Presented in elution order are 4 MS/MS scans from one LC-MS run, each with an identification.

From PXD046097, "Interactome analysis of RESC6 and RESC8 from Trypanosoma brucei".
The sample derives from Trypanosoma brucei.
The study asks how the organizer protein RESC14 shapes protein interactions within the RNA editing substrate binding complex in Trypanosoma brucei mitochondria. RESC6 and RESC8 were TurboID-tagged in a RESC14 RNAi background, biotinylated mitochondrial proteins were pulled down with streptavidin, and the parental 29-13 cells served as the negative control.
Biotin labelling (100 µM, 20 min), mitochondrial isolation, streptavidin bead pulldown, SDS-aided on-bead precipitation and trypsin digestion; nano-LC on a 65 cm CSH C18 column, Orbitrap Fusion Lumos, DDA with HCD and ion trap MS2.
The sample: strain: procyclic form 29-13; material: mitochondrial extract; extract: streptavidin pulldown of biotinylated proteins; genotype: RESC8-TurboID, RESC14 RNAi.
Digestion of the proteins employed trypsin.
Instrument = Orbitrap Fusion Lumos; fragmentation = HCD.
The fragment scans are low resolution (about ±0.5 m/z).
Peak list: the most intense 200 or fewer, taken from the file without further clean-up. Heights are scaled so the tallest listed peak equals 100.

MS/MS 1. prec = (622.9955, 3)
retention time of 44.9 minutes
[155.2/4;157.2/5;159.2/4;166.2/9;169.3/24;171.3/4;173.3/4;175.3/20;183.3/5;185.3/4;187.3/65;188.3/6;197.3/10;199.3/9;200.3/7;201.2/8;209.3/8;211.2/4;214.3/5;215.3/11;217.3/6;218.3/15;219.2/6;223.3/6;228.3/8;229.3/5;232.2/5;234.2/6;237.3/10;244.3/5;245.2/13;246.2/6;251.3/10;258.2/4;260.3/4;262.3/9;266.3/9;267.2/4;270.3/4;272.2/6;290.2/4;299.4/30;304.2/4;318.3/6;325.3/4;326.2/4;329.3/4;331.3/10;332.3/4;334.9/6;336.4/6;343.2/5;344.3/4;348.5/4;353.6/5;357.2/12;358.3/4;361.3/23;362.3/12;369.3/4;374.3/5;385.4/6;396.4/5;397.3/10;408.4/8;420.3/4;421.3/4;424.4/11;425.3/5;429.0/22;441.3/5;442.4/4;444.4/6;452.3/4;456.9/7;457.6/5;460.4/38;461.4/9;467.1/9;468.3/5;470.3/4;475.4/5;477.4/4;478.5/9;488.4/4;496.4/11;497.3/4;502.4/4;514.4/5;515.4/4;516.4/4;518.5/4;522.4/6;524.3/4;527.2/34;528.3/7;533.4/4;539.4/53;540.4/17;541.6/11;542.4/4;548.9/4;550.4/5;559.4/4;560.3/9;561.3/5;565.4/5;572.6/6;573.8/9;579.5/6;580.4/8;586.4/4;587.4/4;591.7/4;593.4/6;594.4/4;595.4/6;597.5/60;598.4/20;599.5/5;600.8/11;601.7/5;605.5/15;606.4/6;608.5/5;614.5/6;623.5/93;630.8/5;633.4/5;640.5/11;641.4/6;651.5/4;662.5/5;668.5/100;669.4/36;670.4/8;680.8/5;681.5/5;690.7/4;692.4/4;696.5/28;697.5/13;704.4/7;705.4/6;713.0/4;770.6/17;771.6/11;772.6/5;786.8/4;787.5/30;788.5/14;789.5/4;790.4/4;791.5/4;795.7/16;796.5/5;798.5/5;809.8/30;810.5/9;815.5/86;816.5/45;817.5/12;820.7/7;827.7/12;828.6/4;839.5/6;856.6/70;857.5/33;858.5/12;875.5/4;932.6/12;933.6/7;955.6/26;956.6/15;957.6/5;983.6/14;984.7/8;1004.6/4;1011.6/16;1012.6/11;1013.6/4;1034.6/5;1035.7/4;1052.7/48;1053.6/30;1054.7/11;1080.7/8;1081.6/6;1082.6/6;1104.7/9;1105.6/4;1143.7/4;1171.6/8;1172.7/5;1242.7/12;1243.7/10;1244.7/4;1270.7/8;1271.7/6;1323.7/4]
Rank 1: RAPVDEFPVC[Carbamidomethyl]VHVVSR, 99%
Explained intensity: 46%
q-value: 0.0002
Annotated peaks:
- 175.3: y1
- 228.3: b2
- 244.3: y2-H2O
- 245.2: y2-NH3
- 262.3: y2
- 299.4: y5++
- 325.3: b3
- 361.3: y3
- 424.4: b4
- 429.0: y7++
- 460.4: y4
- 461.4: y4 13C
- 478.5: y8++
- 527.2: y9++
- 539.4: b5
- 540.4: b5 13C
- 579.5: y5-H2O
- 597.5: y5
- 598.4: y5 13C
- 640.5: a6
- 668.5: b6
- 669.4: b6 13C
- 696.5: y6
- 697.5: y6 13C
- 787.5: a7
- 815.5: b7
- 816.5: b7 13C
- 856.6: y7
- 857.5: y7 13C
- 955.6: y8
- 956.6: y8 13C
- 1011.6: b9
- 1012.6: b9 13C
- 1052.7: y9
- 1053.6: y9 13C
- 1171.6: b10
- 1172.7: b10 13C
- 1270.7: b11
- 1271.7: b11 13C

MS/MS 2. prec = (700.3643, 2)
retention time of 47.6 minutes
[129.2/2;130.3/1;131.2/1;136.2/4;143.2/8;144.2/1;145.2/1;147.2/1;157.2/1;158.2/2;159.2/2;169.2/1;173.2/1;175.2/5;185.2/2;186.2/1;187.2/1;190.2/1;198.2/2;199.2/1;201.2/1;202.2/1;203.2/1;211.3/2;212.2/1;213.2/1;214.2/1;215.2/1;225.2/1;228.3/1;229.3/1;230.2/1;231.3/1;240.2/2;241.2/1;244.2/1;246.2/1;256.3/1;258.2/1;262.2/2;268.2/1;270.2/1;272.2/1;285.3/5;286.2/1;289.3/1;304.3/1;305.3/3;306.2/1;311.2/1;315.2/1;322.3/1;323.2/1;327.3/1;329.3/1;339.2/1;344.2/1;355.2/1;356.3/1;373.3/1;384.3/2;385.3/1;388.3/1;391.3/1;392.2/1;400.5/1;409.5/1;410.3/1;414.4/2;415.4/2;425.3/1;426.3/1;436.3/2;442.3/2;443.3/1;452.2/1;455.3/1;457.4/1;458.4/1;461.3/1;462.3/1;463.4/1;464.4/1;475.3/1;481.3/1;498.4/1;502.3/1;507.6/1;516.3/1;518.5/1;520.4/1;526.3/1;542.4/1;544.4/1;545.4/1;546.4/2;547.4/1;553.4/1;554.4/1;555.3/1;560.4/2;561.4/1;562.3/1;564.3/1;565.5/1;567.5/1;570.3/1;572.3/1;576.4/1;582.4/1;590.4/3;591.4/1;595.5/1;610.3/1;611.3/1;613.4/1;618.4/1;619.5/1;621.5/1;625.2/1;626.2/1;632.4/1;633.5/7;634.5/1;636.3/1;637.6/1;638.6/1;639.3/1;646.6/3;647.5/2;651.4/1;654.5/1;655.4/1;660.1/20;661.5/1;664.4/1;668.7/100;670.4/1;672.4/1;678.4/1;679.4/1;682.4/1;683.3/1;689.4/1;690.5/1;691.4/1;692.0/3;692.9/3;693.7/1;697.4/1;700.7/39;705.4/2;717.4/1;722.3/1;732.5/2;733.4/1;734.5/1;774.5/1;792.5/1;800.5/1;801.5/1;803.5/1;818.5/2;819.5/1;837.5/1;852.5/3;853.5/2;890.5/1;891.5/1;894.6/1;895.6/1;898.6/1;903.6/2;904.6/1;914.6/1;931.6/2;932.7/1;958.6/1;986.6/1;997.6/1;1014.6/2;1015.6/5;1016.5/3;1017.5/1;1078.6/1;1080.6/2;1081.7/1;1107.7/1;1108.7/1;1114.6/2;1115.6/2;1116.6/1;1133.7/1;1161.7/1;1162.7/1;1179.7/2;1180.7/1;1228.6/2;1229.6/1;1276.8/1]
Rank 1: RVGEQFTLM[Oxidation]FR, 90%
Explained intensity: 5%
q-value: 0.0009
Annotated peaks:
- 175.2: y1
- 285.3: a3
- 305.3: y2-NH3
- 414.4: a4
- 903.6: a8
- 931.6: b8
- 932.7: b8 13C

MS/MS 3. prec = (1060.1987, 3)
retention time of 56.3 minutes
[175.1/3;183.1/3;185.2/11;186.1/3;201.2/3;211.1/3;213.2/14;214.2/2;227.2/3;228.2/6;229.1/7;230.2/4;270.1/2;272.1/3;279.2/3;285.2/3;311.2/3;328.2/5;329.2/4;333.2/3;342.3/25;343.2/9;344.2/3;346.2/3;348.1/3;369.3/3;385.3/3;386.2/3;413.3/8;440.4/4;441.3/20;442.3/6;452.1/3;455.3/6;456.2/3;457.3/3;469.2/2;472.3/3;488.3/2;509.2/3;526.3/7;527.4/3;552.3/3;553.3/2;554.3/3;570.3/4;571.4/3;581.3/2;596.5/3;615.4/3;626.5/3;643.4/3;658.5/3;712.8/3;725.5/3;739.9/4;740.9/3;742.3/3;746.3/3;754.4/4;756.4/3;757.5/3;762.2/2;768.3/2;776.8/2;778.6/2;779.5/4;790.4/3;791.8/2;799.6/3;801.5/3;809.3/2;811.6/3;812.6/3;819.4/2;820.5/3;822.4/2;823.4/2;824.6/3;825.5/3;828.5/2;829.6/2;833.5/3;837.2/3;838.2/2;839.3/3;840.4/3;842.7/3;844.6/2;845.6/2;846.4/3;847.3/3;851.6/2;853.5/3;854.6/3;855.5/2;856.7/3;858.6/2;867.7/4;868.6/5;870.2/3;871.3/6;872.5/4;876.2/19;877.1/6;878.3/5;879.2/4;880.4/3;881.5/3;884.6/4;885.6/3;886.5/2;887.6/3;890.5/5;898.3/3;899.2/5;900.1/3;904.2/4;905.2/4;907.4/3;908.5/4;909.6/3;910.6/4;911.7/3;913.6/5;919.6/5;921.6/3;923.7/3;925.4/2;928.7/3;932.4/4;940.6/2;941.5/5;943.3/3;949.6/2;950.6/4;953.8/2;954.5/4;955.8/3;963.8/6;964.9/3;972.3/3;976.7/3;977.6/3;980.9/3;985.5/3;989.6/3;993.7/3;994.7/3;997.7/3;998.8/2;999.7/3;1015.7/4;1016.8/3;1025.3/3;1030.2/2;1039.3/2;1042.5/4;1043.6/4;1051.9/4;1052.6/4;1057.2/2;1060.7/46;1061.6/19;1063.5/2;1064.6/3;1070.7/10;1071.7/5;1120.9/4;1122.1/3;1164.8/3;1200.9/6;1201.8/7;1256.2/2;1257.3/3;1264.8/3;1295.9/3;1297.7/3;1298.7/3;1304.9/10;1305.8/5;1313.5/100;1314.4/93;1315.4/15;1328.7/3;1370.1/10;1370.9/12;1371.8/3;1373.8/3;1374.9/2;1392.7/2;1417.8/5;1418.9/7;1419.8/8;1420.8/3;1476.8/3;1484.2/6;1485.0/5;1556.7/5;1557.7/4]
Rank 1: LVEVIPQC[Carbamidomethyl]NEIEGERDLNGELLGEEAPR, 90%
Explained intensity: 26%
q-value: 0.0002
Annotated peaks:
- 185.2: a2
- 213.2: b2
- 272.1: y2
- 342.3: b3
- 343.2: y3
- 413.3: a4
- 441.3: b4
- 442.3: b4 13C
- 472.3: y4
- 554.3: b5
- 779.5: b7
- 876.2: y23+++
- 1070.7: y10
- 1071.7: y10 13C
- 1297.7: y12
- 1298.7: y12 13C
- 1304.9: y23-NH3++
- 1313.5: y23++
- 1370.1: y24++

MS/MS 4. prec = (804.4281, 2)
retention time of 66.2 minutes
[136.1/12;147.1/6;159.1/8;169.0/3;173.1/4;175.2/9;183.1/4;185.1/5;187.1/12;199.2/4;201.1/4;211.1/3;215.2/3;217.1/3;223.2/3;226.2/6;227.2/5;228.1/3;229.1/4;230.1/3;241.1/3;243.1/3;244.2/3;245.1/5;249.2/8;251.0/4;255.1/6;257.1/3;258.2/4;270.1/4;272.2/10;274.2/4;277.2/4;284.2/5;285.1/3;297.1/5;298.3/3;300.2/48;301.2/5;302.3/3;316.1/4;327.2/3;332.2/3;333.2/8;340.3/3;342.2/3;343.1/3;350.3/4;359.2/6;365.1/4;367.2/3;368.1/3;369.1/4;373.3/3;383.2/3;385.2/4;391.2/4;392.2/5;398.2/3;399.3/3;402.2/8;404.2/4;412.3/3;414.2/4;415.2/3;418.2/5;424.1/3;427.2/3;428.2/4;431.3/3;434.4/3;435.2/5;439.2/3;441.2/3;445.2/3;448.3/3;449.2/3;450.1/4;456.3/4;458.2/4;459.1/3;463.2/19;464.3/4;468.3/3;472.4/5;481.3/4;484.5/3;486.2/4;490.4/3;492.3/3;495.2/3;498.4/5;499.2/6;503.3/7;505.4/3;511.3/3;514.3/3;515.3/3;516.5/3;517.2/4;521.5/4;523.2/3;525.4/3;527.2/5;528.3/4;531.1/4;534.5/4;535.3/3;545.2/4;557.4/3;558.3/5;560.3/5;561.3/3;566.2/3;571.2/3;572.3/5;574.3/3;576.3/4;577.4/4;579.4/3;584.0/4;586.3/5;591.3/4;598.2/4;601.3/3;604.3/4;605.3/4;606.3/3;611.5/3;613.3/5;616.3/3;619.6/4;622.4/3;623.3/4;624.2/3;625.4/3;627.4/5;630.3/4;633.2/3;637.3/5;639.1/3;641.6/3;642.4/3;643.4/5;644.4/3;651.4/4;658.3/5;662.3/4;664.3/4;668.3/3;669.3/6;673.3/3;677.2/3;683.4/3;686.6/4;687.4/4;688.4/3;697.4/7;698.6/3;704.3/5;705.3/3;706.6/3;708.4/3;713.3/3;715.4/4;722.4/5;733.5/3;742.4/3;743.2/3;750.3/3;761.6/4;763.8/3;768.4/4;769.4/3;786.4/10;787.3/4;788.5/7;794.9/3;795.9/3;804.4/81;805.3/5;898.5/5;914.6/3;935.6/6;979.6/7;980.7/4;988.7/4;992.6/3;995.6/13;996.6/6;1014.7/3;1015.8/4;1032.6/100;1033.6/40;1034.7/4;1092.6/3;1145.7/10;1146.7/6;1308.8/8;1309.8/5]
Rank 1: DAIYIPFTTLNSPR, 99%
Explained intensity: 28%
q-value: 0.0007
Annotated peaks:
- 136.1: Imm-Y
- 159.1: a2
- 175.2: y1
- 187.1: b2
- 272.2: y2 or a3
- 300.2: b3
- 359.2: y3
- 435.2: a4
- 463.2: b4
- 464.3: b4 13C
- 558.3: b5-H2O
- 586.3: y5
- 687.4: y6
- 788.5: y7
- 1032.6: y9
- 1033.6: y9 13C
- 1145.7: y10
- 1146.7: y10 13C